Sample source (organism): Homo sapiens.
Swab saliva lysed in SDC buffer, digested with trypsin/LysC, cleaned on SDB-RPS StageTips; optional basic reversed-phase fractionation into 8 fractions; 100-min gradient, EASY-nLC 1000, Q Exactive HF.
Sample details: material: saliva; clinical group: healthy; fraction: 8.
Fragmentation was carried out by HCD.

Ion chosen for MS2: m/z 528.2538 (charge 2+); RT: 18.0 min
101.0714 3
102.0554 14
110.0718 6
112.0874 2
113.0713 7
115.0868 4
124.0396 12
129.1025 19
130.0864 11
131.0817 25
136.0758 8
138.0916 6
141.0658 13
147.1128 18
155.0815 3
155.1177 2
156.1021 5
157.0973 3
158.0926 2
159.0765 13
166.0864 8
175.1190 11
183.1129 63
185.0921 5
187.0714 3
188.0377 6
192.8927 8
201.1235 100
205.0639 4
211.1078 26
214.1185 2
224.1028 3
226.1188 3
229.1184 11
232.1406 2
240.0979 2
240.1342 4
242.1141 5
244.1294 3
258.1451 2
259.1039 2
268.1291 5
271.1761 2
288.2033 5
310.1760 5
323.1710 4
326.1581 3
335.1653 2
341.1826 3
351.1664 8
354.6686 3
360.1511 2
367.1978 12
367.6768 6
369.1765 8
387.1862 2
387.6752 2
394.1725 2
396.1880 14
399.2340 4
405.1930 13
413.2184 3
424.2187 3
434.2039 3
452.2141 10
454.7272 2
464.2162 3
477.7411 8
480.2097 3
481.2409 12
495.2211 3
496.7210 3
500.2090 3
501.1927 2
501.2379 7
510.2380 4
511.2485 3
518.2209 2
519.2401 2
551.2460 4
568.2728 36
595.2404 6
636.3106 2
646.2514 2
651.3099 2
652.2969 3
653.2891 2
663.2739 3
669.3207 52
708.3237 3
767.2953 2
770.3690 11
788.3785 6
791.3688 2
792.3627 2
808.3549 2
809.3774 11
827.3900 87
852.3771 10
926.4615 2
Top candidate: EVGTTSNGYK, confident, 99%
Molecular formula: C44H70N12O18
Share of listed intensity explained: 62%
Source protein: Desmocollin-2 (DSC2, Q02487)
Location: 485-494
Observed mass: 1054.493 Da
Residues whose order the peaks leave open: none
What each peak is: a(1) at 102.0554, y(1)-H2O at 129.1025, y(1)-NH3 at 130.0864, internal GT-CO at 131.0817, imm. Y at 136.0758, internal GT-H2O at 141.0658, y(1) at 147.1128, internal VG at 157.0973, internal GT at 159.0765, a(2) at 201.1235, b(2)-H2O at 211.1078, b(2) at 229.1184, a(3) at 258.1451, internal SNG at 259.1039, b(3)-H2O at 268.1291, y(2) at 310.1760, y(6)-H2O²⁺ at 326.1581, y(6)²⁺ at 335.1653, internal TSNG at 360.1511, y(3) at 367.1978, b(4)-H2O at 369.1765, b(4) at 387.1862, y(8)-H2O²⁺ at 405.1930, y(9)-H2O²⁺ at 454.7272, y(4)-NH3 at 464.2162, y(4) at 481.2409, y(5)-NH3 at 551.2460, y(5) at 568.2728, y(6)-H2O at 651.3099, y(6)-NH3 at 652.2969, y(6) at 669.3207, y(7) at 770.3690, y(8)-H2O at 809.3774, y(8) at 827.3900, y(9) at 926.4615